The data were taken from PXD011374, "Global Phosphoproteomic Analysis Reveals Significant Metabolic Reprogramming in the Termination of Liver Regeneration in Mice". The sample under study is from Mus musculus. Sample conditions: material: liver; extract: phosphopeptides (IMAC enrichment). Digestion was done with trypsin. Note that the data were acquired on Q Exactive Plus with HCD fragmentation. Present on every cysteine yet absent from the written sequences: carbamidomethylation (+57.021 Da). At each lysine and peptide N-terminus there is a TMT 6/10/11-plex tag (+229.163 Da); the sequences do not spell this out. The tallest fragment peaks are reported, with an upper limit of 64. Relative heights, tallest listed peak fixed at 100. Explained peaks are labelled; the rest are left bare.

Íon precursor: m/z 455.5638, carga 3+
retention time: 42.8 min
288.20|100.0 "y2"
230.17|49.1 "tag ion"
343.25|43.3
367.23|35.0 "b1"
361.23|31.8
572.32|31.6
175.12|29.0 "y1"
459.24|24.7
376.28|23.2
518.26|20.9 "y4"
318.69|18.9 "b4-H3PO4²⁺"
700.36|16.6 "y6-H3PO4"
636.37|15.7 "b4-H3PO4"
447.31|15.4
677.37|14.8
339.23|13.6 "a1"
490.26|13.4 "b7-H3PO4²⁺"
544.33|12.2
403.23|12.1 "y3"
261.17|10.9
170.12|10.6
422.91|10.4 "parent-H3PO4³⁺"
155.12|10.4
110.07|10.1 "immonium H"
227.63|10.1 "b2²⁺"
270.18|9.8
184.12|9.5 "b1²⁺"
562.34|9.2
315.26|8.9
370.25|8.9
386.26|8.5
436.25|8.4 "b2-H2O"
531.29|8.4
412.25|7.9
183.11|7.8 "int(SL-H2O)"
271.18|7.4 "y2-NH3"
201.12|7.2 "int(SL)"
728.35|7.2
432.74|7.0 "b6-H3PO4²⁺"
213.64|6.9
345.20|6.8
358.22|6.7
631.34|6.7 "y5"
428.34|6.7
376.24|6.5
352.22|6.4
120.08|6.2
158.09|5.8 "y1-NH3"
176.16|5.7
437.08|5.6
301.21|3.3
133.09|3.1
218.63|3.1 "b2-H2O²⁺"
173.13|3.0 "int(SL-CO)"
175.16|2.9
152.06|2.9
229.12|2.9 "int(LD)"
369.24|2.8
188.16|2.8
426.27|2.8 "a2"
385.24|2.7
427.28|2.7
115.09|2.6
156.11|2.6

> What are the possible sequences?
HSLS(ph)LDDIR
Reliability: very likely
Could also be: HS(ph)LSLDDIR - long shot
The peaks do not settle the modification site.